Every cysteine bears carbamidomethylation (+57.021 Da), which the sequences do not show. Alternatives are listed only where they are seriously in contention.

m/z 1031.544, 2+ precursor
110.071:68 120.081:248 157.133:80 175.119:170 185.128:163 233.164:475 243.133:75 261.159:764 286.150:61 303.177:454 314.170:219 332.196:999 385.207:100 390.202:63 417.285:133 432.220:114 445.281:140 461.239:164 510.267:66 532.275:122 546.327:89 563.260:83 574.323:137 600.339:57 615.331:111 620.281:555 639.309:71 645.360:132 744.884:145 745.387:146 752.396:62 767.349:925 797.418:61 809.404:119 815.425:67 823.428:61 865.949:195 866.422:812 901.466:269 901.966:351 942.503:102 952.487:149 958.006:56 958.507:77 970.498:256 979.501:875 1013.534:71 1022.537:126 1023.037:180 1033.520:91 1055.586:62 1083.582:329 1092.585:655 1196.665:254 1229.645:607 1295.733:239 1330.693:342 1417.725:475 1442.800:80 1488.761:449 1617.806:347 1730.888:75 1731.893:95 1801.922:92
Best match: FLALEASTHLLVFGMEQR [99%]
Intensity explained: 94%; Source protein: Left-right determination factor 1 (LEFTY1, O75610); Location: 89-106; Protein's organism: Homo sapiens; Order not fixed by the main ion series: none
Labelled peaks: 175.119 y1, 303.177 y2, 432.220 y3, 563.260 y4, 620.281 y5, 767.349 y6, 866.422 y7, 979.501 y8, 1092.585 y9, 1229.645 y10, 615.331 y10 2+, 1330.693 y11, 1417.725 y12, 1488.761 y13, 744.884 y13 2+, 1617.806 y14, 809.404 y14 2+, 1730.888 y15, 865.949 y15 2+, 1801.922 y16, 901.466 y16 2+, 958.006 y17 2+, 261.159 b2, 332.196 b3, 445.281 b4, 574.323 b5, 645.360 b6, 970.498 b9, 1083.582 b10, 1196.665 b11, 1295.733 b12, 1442.800 b13, 286.150 y2-NH3, 815.425 b8-H2O, 952.487 b9-H2O, 233.164 a2, 417.285 a4, 546.327 a5, 942.503 a9, 1055.586 a10, 1022.537 precursor-H2O 2+, 1023.037 precursor-NH3 2+, 157.133 int LA-CO, 185.128 int LA, 243.133 int LE, 314.170 int ALE, 385.207 int ALEA, 110.071 imm. H, 120.081 imm. F, 745.387 y13 2+ isotope, 901.966 y16 2+ isotope, 958.507 y17 2+ isotope, 1731.893 y15 isotope

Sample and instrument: Organism(s): Homo sapiens. Cleaved with trypsin. Note that fragmentation was by HCD.